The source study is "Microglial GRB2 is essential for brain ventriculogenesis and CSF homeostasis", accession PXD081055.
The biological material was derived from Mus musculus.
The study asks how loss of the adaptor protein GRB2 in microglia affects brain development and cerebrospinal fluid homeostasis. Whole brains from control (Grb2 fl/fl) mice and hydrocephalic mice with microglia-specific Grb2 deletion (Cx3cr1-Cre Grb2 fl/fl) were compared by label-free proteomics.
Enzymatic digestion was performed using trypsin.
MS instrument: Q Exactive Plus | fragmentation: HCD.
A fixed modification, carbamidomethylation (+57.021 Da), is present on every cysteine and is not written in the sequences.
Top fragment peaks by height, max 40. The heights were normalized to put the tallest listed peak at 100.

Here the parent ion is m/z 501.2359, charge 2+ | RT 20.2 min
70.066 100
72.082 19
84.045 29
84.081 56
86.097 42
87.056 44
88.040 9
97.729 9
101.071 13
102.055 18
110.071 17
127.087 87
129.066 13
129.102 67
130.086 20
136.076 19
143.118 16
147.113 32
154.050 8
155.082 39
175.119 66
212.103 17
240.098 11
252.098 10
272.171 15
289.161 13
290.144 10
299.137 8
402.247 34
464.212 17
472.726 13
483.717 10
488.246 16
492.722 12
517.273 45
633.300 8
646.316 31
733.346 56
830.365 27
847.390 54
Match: GPNSEDLNR
Match confidence: 99%
Competing matches: n/a
PTMs: none | Formula: C39H64N14O17 | Monoisotopic mass: 1000.4574 Da | Mass error: -0.1 ppm | Intensity explained: 68% | Backbone bonds with an ion: 8 of 8 | Source protein: Trafficking protein particle complex subunit 10 (Trappc10, Q3TLI0) | Location: 410-418 | Observed mass: 1000.457 Da | Order taken from the database: none
Fragment annotation: 175.119 -> y1+, 289.161 -> y2+, 402.247 -> y3+, 517.273 -> y4+, 646.316 -> y5+, 733.346 -> y6+, 847.390 -> y7+, 472.726 -> y8++, 155.082 -> b2+, 830.365 -> y7-NH3+, 464.212 -> y8-NH3++, 252.098 -> b3-NH3+, 127.087 -> a2+, 492.722 -> parent-NH3++, 212.103 -> int PN, 299.137 -> int PNS, 70.066 -> P immonium, 84.045 -> E-H2O immonium, 86.097 -> L/I immonium, 87.056 -> N immonium, 88.040 -> D immonium, 102.055 -> E immonium